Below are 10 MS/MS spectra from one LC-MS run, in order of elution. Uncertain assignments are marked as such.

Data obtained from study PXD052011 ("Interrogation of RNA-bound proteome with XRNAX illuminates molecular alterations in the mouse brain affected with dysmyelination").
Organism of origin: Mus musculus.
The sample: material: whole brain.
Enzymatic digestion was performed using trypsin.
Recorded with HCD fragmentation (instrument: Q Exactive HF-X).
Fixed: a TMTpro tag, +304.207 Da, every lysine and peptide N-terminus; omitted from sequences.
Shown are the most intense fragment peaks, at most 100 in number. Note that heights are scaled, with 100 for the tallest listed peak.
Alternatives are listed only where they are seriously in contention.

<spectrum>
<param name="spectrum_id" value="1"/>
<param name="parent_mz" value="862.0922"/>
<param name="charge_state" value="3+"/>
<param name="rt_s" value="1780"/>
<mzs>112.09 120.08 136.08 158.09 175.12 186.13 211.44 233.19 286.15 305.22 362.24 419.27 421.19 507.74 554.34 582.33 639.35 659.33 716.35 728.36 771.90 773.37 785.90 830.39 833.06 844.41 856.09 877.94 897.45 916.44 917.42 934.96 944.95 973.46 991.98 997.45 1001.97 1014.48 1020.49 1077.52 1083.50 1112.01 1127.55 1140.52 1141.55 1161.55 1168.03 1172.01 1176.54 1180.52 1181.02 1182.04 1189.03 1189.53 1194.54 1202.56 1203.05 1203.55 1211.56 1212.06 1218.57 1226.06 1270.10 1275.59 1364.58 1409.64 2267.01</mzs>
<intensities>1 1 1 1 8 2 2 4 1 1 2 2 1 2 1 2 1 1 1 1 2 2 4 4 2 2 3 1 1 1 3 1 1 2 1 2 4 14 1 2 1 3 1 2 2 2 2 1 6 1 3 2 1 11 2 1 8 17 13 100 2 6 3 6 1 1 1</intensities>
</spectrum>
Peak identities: 175.12 [y1 +R]; 659.33 [y7]; 716.35 [y8 +G]; 773.37 [y9 +G]; 830.39 [y10 +G]; 917.42 [y11 +S]; 1014.48 [y12 +P]; 507.74 [y12(2+)]; 1161.55 [y13 +F]; 1218.57 [y14 +G]; 1275.59 [y15 +G]; 844.41 [y20(2+)]; 916.44 [y22(2+) +GS]; 944.95 [y23(2+) +G]; 973.46 [y24(2+) +G]; 1001.97 [y25(2+) +G]; 1083.50 [y26(2+) +Y]; 1112.01 [y27(2+) +G]; 362.24 [b1 +G]; 419.27 [b2 +G]; 582.33 [b3 +Y]; 639.35 [b4 +G]; 897.45 [b8]; 785.90 [b16(2+)]; 877.94 [b18(2+) +PS]; 934.96 [b20(2+) +GG]; 991.98 [b22(2+) +GG]; 1020.49 [b23(2+) +G]; 1077.52 [b25(2+) +GG]; 1141.55 [b26(2+) +Q]; 158.09 [y1-NH3]; 286.15 [y2-NH3]; 997.45 [y12-NH3]; 554.34 [a3]; 856.09 [parent-H2O(3+)]; 112.09 [immonium R-NH3]; 120.08 [immonium F]; 136.08 [immonium Y]
Best candidate: GGYGGGGSGGGGR[Dimethyl]GGFPSGGGGGGGQQR (85%)
Formula: C99[13C]7H163N37[15N]2O37; Share of listed intensity explained: 31%; Order taken from the database: G7-S8, G9-R13

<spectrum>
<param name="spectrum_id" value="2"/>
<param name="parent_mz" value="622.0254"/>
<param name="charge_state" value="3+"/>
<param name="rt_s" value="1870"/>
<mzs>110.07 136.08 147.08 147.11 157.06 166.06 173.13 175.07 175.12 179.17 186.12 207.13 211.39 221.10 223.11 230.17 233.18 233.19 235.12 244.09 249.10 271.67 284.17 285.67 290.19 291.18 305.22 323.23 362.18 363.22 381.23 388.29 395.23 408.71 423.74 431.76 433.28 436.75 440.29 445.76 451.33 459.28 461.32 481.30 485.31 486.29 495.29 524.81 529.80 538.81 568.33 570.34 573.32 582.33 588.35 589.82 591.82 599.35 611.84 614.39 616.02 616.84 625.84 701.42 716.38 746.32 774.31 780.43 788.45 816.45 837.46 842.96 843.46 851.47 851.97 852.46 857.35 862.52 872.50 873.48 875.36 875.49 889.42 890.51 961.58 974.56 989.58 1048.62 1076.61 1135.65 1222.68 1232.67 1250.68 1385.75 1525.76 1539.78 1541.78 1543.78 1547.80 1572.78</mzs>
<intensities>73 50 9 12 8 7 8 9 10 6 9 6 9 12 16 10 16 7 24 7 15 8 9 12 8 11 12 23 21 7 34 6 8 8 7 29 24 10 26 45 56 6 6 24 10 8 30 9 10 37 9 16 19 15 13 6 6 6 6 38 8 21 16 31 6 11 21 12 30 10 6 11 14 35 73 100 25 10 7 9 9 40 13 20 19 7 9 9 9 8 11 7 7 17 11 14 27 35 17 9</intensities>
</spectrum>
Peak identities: 451.33 [y1 +K]; 614.39 [y2 +Y]; 701.42 [y3 +S]; 788.45 [y4 +S]; 875.49 [y5 +S]; 974.56 [y6 +V]; 461.32 [b1 +R]; 395.23 [b5(2+)]; 890.51 [b6 +T]; 445.76 [b6(2+)]; 989.58 [b7 +V]; 495.29 [b7(2+)]; 1076.61 [b8 +S]; 538.81 [b8(2+)]; 582.33 [b9(2+) +S]; 1250.68 [b10 +S]; 625.84 [b10(2+)]; 588.35 [b3-NH3]; 872.50 [b6-H2O]; 873.48 [b6-NH3]; 436.75 [b6-H2O(2+)]; 486.29 [b7-H2O(2+)]; 529.80 [b8-H2O(2+)]; 573.32 [b9-H2O(2+)]; 1232.67 [b10-H2O]; 616.84 [b10-H2O(2+)]; 862.52 [a6]; 961.58 [a7]; 1048.62 [a8]; 1222.68 [a10]; 616.02 [parent-H2O(3+)]; 136.08 [immonium Y]; 305.22 [whole tag]
Best candidate: RGSPSTVSSSYK (99%)
Formula: C68[13C]14H136N18[15N]4O26; Share of listed intensity explained: 37%; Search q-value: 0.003; Order taken from the database: G2-S5

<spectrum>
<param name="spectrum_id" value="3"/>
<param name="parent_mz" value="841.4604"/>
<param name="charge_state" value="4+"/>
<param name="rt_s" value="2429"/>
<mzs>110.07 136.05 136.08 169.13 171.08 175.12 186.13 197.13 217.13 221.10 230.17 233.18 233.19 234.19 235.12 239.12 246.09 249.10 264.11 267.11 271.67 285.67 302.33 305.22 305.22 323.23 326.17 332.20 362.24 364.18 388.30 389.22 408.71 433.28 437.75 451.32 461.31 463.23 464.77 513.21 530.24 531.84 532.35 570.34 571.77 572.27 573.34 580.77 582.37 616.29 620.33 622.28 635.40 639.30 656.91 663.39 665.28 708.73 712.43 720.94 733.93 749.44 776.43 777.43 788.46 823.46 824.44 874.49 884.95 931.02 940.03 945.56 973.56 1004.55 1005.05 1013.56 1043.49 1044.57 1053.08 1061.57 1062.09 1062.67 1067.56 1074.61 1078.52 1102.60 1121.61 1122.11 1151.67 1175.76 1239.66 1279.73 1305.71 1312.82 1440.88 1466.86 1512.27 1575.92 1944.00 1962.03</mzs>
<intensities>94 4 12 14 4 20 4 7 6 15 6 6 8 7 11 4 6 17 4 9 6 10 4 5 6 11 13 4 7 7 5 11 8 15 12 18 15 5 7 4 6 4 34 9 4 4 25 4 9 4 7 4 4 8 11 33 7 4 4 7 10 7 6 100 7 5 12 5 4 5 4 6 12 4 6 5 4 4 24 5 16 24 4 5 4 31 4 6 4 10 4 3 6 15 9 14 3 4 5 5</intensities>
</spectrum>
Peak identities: 175.12 [y1 +R]; 573.34 [y5]; 1062.67 [y7 +GK]; 531.84 [y7(2+)]; 1175.76 [y8 +I]; 1312.82 [y9 +H]; 656.91 [y9(2+)]; 1440.88 [y10 +Q]; 720.94 [y10(2+)]; 940.03 [y15(2+)]; 1013.56 [y16(2+) +F]; 1062.09 [y17(2+) +P]; 362.24 [b1 +G]; 461.31 [b2 +V]; 532.35 [b3 +A]; 663.39 [b4 +M]; 777.43 [b5 +N]; 874.49 [b6 +P]; 973.56 [b7 +V]; 1102.60 [b8 +E]; 1239.66 [b9 +H]; 620.33 [b9(2+)]; 884.95 [b15(2+)]; 186.13 [y3-H2O(2+)]; 712.43 [y10-NH3(2+)]; 1575.92 [y11-H2O]; 788.46 [y11-H2O(2+)]; 931.02 [y15-H2O(2+)]; 1004.55 [y16-H2O(2+)]; 1005.05 [y16-NH3(2+)]; 1053.08 [y17-H2O(2+)]; 1121.61 [y18-H2O(2+)]; 1122.11 [y18-NH3(2+)]; 635.40 [a4]; 749.44 [a5]; 945.56 [a7]; 1074.61 [a8]; 169.13 [internal PV-CO]; 197.13 [internal PV]; 235.12 [internal HP]; 239.12 [internal EH-CO]; 246.09 [internal MN]; 249.10 [internal EH-H2O]; 267.11 [internal EH]; 326.17 [internal PVE]; 463.23 [internal PVEH]; 530.24 [internal PFGGGN]; 110.07 [immonium H]; 305.22 [whole tag]
Best candidate: GVAMNPVEHPFGGGNH[Oxidation]QHIGKPSTIR at M+1 (95%)
Formula: C135[13C]14H235N41[15N]4O41S; Share of listed intensity explained: 66%; Order taken from the database: G12-N15, G20-K21, P22-I25

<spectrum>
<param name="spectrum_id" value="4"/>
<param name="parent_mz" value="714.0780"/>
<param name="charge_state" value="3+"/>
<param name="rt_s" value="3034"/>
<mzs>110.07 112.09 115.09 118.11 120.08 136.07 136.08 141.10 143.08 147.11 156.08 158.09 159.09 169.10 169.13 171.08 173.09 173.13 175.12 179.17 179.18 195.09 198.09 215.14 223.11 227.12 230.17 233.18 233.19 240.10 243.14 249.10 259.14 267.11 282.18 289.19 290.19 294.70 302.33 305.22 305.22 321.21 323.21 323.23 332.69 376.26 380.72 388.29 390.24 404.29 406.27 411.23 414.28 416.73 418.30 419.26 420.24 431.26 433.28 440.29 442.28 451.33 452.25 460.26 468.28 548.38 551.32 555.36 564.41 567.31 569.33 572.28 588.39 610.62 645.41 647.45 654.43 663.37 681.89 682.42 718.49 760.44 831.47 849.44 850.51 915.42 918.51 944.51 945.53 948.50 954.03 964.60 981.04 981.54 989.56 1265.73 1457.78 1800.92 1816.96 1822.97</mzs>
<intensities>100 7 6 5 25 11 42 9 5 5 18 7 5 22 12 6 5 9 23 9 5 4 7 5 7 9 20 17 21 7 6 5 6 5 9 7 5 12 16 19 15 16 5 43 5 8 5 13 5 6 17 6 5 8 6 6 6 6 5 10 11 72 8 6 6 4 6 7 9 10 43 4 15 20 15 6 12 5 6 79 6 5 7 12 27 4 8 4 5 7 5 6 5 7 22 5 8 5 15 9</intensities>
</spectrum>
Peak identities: 451.33 [y1 +K]; 588.39 [y2 +H]; 294.70 [y2(2+)]; 645.41 [y3 +G]; 323.21 [y3(2+)]; 760.44 [y4 +D]; 380.72 [y4(2+)]; 831.47 [y5 +A]; 918.51 [y6 +S]; 406.27 [b1 +T]; 569.33 [b2 +Y]; 682.42 [b3 +I]; 850.51 [b5 +PA]; 551.32 [b2-H2O]; 654.43 [a3]; 282.18 [internal IPA]; 411.23 [internal PALE]; 110.07 [immonium H]; 136.08 [immonium Y]; 305.22 [whole tag]
Best candidate: TYIPALEQSADGHK at M+2 (95%)
Formula: C83[13C]14H154N20[15N]4O29; Share of listed intensity explained: 41%; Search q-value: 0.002; Order taken from the database: P4-A5, L6-Q8

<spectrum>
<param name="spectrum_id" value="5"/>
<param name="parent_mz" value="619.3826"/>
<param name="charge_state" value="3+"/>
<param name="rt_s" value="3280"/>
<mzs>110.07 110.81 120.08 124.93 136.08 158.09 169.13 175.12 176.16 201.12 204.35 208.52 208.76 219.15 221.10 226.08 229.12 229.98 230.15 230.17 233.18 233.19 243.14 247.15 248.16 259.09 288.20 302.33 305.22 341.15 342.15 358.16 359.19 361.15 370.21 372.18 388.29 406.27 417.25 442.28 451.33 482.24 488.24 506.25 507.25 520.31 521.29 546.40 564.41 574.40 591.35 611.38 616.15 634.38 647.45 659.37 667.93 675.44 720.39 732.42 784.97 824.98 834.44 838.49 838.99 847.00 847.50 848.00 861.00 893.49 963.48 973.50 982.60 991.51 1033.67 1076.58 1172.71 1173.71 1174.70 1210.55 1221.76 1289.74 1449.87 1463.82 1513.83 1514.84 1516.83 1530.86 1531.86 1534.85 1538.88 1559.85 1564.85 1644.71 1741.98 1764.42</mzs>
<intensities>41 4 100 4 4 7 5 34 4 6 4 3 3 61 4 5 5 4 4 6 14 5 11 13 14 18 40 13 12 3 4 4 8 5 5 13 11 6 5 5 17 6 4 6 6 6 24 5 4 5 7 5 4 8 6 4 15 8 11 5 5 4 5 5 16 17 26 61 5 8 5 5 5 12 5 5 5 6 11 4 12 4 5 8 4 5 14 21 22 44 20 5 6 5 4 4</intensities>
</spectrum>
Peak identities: 175.12 [y1 +R]; 288.20 [y2 +I]; 417.25 [y3 +E]; 1033.67 [y6 +ALK]; 1221.76 [y8 +ST]; 611.38 [y8(2+)]; 667.93 [y9(2+) +I]; 1449.87 [y10 +D]; 406.27 [b1 +T]; 521.29 [b2 +D]; 634.38 [b3 +I]; 893.49 [b6 +STA]; 158.09 [y1-NH3]; 305.22 [whole tag]
Best candidate: TDISTALKEIR at M+1 (99%)
Formula: C69[13C]14H145N17[15N]4O25; Share of listed intensity explained: 17%; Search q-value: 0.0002; Order taken from the database: S4-T5, L7-K8

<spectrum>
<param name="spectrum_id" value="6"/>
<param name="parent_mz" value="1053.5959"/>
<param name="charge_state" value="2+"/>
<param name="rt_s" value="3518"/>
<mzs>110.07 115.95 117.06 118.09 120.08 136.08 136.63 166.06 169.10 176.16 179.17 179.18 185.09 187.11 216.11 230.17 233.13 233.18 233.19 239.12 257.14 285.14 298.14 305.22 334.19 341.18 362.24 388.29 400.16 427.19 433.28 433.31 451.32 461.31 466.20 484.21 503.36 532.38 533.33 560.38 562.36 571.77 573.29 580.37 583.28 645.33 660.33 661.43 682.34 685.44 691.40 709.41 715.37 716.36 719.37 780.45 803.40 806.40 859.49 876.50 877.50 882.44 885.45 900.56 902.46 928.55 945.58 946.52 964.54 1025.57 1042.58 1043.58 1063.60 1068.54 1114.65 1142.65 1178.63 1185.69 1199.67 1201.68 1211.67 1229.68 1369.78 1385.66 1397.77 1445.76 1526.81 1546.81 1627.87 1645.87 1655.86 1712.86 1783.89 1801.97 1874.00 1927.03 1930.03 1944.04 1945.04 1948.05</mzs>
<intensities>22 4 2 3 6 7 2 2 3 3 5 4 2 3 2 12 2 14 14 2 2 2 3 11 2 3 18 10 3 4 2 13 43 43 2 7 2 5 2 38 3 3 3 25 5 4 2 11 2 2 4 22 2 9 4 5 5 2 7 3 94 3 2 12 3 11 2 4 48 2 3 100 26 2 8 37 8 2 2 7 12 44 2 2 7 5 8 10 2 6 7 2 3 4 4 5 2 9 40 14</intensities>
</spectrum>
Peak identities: 451.32 [y1 +K]; 580.37 [y2 +E]; 709.41 [y3 +E]; 780.45 [y4 +A]; 877.50 [y5 +P]; 964.54 [y6 +S]; 1063.60 [y7 +V]; 1178.63 [y8 +D]; 1445.76 [y11 +N[Ammonia-loss]GL]; 1546.81 [y12 +T]; 1645.87 [y13 +V]; 362.24 [b1 +G]; 461.31 [b2 +V]; 560.38 [b3 +V]; 661.43 [b4 +T]; 928.55 [b7 +N[Ammonia-loss]GL]; 1043.58 [b8 +D]; 1142.65 [b9 +V]; 1229.68 [b10 +S]; 1397.77 [b12 +PA]; 1526.81 [b13 +E]; 1655.86 [b14 +E]; 562.36 [y2-H2O]; 691.40 [y3-H2O]; 859.49 [y5-H2O]; 946.52 [y6-H2O]; 1627.87 [y13-H2O]; 1025.57 [b8-H2O]; 1211.67 [b10-H2O]; 433.31 [a2]; 532.38 [a3]; 900.56 [a7]; 1114.65 [a9]; 1201.68 [a10]; 1369.78 [a12]; 169.10 [internal PA]; 185.09 [internal SP]; 187.11 [internal VS]; 298.14 [internal VTN[Ammonia-loss]]; 427.19 [internal PAEE]; 305.22 [whole tag]
Best candidate: GVVTN[Ammonia-loss]GLDVSPAEEK (70%)

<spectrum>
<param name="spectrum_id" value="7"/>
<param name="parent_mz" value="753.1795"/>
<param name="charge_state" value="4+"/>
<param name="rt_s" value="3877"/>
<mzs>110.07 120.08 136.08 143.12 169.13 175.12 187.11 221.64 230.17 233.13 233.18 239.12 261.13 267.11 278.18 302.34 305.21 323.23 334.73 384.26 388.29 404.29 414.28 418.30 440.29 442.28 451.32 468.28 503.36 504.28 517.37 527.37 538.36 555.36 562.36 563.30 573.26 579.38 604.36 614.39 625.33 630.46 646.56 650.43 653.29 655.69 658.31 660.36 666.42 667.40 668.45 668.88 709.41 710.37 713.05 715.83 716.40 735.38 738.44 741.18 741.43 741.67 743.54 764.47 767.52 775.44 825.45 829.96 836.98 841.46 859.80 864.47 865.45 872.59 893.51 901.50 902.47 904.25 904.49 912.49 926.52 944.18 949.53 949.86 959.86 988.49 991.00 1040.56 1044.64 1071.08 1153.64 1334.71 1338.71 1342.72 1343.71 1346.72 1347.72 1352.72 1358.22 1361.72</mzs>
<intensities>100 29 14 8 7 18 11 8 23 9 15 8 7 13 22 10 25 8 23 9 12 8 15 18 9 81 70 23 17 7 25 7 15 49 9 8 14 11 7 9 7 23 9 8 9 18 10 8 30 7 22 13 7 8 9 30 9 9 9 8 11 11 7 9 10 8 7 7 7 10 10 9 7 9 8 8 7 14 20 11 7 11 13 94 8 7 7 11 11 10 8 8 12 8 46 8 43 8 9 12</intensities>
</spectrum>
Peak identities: 451.32 [y1 +K]; 538.36 [y2 +S]; 667.40 [y3 +E]; 738.44 [y4 +A]; 604.36 [y8(2+)]; 668.88 [y9(2+) +E]; 655.69 [y14(3+)]; 1040.56 [y15(2+) +D]; 713.05 [y16(3+) +G]; 864.47 [y20(3+)]; 418.30 [b1 +L]; 517.37 [b2 +V]; 630.46 [b3 +I]; 743.54 [b4 +I]; 872.59 [b5 +E]; 1044.64 [b7 +GD]; 836.98 [b12(2+)]; 901.50 [b13(2+) +E]; 660.36 [y9-NH3(2+)]; 1071.08 [b16-NH3(2+)]; 305.21 [whole tag]
Best candidate: LVIIEGDLERTEERAELAESK at M+1 (99%)
Formula: C118[13C]14H224N30[15N]4O44; Share of listed intensity explained: 20%; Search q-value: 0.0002; Order taken from the database: L8-E12, R14-L17

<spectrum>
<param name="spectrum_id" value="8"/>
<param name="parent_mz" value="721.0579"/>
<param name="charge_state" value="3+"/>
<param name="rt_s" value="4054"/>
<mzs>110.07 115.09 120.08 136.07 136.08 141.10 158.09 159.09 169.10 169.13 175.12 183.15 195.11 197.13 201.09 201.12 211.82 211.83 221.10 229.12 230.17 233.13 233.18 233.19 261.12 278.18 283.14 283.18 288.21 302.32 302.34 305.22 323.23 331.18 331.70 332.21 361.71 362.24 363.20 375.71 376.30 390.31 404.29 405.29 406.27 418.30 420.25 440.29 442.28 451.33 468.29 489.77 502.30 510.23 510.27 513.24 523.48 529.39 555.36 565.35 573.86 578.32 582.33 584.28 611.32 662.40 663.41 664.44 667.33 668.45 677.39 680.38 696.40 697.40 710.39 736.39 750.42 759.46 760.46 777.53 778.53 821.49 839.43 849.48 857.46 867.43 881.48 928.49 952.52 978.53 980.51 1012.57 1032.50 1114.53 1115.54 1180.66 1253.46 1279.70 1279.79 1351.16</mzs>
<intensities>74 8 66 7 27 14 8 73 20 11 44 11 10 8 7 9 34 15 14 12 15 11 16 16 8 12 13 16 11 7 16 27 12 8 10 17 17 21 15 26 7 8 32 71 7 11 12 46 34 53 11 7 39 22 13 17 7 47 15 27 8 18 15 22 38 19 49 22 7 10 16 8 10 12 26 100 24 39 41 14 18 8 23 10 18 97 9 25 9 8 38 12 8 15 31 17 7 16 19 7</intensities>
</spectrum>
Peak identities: 175.12 [y1 +R]; 468.29 [y4 +PPV]; 565.35 [y5 +P]; 283.18 [y5(2+)]; 662.40 [y6 +P]; 331.70 [y6(2+)]; 759.46 [y7 +P]; 420.25 [b1 +D]; 696.40 [b3 +LY]; 1114.53 [b7]; 158.09 [y1-NH3]; 136.08 [immonium Y]; 159.09 [immonium W]; 332.21 [y6(2+)+i]; 663.41 [y6+i]; 697.40 [b3+i]; 760.46 [y7+i]; 1115.54 [b7+i]
Best candidate: DLYTDSDWVPPPPPVR at M+3 (85%)
Formula: C94[13C]7H149N21[15N]2O29; Share of listed intensity explained: 22%; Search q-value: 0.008; Order taken from the database: L2-Y3, T4-D7, W8-V9, P13-V15

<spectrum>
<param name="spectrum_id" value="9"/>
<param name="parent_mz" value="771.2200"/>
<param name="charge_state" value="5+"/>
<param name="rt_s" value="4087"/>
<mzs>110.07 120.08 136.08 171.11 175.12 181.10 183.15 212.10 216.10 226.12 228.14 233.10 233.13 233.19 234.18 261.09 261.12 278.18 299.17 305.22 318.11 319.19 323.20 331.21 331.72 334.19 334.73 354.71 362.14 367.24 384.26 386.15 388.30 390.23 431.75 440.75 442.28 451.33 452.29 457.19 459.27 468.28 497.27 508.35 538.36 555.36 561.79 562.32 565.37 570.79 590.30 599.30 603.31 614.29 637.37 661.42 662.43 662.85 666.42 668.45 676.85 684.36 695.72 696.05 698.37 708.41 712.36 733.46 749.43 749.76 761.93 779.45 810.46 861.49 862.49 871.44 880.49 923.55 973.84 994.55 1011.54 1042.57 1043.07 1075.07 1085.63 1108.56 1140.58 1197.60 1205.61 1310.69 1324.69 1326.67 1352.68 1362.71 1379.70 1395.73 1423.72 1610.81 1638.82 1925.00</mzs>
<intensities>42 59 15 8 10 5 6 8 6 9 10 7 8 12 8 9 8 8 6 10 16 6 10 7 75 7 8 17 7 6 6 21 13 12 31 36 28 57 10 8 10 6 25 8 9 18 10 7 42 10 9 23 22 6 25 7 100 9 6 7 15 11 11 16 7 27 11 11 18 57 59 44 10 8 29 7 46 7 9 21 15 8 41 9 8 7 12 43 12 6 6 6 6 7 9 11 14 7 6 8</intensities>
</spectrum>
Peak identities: 451.33 [y1 +K]; 565.37 [y2 +N]; 662.43 [y3 +P]; 331.72 [y3(2+)]; 733.46 [y4 +A]; 367.24 [y4(2+)]; 994.55 [y16(2+)]; 1043.07 [y17(2+) +P]; 695.72 [y17(3+)]; 452.29 [b1 +F]; 637.37 [b3 +GQ]; 708.41 [b4 +A]; 779.45 [b5 +A]; 880.49 [b6 +T]; 1011.54 [b7 +M]; 1140.58 [b8 +E]; 1197.60 [b9 +G]; 1310.69 [b10 +I]; 323.20 [y3-NH3(2+)]; 862.49 [b6-H2O]; 171.11 [internal GI]; 212.10 [internal PN]; 216.10 [internal GGT]; 226.12 [internal APG]; 228.14 [internal GIG]; 233.10 [internal TM]; 261.09 [internal ME]; 318.11 [internal MEG]; 362.14 [internal TME]; 120.08 [immonium F]; 696.05 [y17(3+)+i]
Best candidate: FGQAATMEGIGAIGGTPPAFNRPAPGAEFAPNK at M+1 (90%)
Formula: C161[13C]14H270N42[15N]4O49S; Share of listed intensity explained: 48%; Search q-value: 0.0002; Order taken from the database: G2-Q3, G11-T16, P18-F29

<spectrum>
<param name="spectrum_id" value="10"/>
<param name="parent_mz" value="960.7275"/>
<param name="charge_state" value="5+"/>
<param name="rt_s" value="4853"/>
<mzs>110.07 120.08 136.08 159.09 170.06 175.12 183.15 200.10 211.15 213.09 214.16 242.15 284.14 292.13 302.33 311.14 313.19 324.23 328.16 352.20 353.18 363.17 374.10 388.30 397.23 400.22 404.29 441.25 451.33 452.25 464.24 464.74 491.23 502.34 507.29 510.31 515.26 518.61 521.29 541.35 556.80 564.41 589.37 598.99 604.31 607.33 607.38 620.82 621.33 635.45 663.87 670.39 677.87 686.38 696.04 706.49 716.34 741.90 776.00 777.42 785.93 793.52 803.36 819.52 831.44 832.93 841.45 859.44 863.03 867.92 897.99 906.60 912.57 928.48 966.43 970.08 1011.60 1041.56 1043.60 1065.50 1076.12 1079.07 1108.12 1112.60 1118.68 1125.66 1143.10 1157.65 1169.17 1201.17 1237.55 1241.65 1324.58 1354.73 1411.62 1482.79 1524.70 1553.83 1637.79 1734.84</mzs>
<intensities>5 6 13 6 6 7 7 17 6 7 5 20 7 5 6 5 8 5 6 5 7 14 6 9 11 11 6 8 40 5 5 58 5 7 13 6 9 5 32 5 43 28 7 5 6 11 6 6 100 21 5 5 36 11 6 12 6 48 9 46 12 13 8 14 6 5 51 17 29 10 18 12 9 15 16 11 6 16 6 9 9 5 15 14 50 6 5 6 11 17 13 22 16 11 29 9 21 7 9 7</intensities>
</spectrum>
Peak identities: 451.33 [y1 +K]; 564.41 [y2 +L]; 635.45 [y3 +A]; 706.49 [y4 +A]; 793.52 [y5 +S]; 906.60 [y6 +L]; 1118.68 [y8 +PD]; 776.00 [y9(2+) +K]; 819.52 [y10(2+) +S]; 863.03 [y11(2+) +S]; 912.57 [y12(2+) +V]; 970.08 [y13(2+) +D]; 1043.60 [y14(2+) +M[Oxidation]]; 1108.12 [y15(2+) +E]; 1157.65 [y16(2+) +V]; 1201.17 [y17(2+) +S]; 404.29 [b1 +V]; 541.35 [b2 +H]; 670.39 [b3 +E]; 400.22 [b4(2+) +E]; 928.48 [b5 +E]; 464.74 [b5(2+)]; 1041.56 [b6 +I]; 521.29 [b6(2+)]; 1112.60 [b7 +A]; 556.80 [b7(2+)]; 1241.65 [b8 +E]; 621.33 [b8(2+)]; 1354.73 [b9 +L]; 677.87 [b9(2+)]; 1482.79 [b10 +Q]; 741.90 [b10(2+)]; 1553.83 [b11 +A]; 777.42 [b11(2+)]; 841.45 [b12(2+) +Q]; 897.99 [b13(2+) +I]; 1079.07 [b16(2+) +QYA]; 1143.10 [b17(2+) +Q]; 1011.60 [y14-CH4SO(2+)]; 1076.12 [y15-CH4SO(2+)]; 1125.66 [y16-CH4SO(2+)]; 1169.17 [y17-CH4SO(2+)]; 832.93 [b12-NH3(2+)]; 200.10 [internal QA]; 213.09 [internal PD]; 214.16 [internal LQ-CO]; 242.15 [internal LQ]; 292.13 [internal QY]; 313.19 [internal LQA]; 328.16 [internal QAQ]; 363.17 [internal QYA]; 441.25 [internal LQAQ]; 491.23 [internal QYAQ]; 589.37 [internal SSK-H2O]; 607.38 [internal SSK]; 110.07 [immonium H]; 136.08 [immonium Y]
Best candidate: VHEEEIAELQAQIQYAQISVEM[Oxidation]DVSSKPDLSAALK at M+1 (98%)
Formula: C192[13C]21H348N46[15N]6O69S; Share of listed intensity explained: 73%; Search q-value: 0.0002; Order taken from the database: Q14-A16, P28-D29